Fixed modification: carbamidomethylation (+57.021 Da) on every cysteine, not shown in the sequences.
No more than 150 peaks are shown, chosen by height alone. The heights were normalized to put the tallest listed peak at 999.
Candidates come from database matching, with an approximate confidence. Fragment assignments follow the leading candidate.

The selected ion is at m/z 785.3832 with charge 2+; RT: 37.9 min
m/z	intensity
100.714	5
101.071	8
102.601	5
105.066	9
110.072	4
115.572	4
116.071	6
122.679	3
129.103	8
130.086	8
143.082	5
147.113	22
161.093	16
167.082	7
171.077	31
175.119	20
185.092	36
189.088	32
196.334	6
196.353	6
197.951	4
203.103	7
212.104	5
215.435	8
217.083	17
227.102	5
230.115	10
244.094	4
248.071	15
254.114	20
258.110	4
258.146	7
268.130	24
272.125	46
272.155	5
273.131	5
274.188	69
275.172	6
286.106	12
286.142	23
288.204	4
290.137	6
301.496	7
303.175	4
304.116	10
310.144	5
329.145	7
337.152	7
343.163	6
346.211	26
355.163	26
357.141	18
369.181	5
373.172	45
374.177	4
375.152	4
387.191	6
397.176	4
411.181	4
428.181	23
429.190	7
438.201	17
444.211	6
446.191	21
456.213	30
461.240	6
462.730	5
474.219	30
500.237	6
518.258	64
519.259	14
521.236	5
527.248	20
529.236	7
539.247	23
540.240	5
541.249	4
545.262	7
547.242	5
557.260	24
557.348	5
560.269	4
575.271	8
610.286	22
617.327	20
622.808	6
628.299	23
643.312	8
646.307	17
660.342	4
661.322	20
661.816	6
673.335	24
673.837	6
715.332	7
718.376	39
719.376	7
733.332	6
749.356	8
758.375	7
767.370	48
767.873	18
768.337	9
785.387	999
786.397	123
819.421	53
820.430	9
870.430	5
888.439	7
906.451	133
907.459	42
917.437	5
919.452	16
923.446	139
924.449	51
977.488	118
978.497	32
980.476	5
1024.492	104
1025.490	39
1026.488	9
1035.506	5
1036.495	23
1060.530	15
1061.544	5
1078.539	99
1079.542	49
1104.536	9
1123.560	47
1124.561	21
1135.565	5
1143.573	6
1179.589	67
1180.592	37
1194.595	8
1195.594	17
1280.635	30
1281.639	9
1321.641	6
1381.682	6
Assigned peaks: 101.071 -> immonium Q, 129.103 -> y1-H2O, 130.086 -> y1-NH3, 147.113 -> y1, 161.093 -> a2, 171.077 -> b2-H2O, 185.092 -> int. TT-H2O, 189.088 -> b2, 203.103 -> int. TT, 244.094 -> int. GDA, 258.146 -> y2-NH3, 272.125 -> b3-H2O, 273.131 -> b3-H2O isotope, 275.172 -> y2, 290.137 -> b3, 343.163 -> int. VGDA, 346.211 -> y3, 373.172 -> b4-H2O, 374.177 -> b4-H2O isotope, 444.211 -> y4-NH3, 461.240 -> y4, 474.219 -> b5-H2O, 518.258 -> y5, 519.259 -> y5 isotope, 575.271 -> b6-H2O, 617.327 -> y6, 646.307 -> b7-H2O, 718.376 -> y7, 719.376 -> y7 isotope, 733.332 -> b8-H2O, 785.387 -> p++, 819.421 -> y8, 820.430 -> y8 isotope, 888.439 -> y9-H2O, 906.451 -> y9, 907.459 -> y9 isotope, 977.488 -> y10, 978.497 -> y10 isotope, 1060.530 -> y11-H2O, 1078.539 -> y11, 1079.542 -> y11 isotope, 1179.589 -> y12, 1180.592 -> y12 isotope, 1280.635 -> y13, 1281.639 -> y13 isotope, 1381.682 -> y14
Best candidate: STTTTTASTTVGDAQK
Assignment confidence: 99%
PTMs: none; Molecular formula: C62H108N18O29; Error: -0.7 ppm; Matched intensity: 60%; Bond coverage: 14 of 15; Source protein: SAP30 binding protein (SAP30BP, A0A8V1AFG1); Position in protein: 294-309; Organism: Gallus gallus

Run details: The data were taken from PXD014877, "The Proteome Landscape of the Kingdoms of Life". The sample: organism: Gallus gallus; fraction: high-pH fraction 7. Digestion of the proteins employed trypsin. Which instrument and fragmentation? Q Exactive and HCD.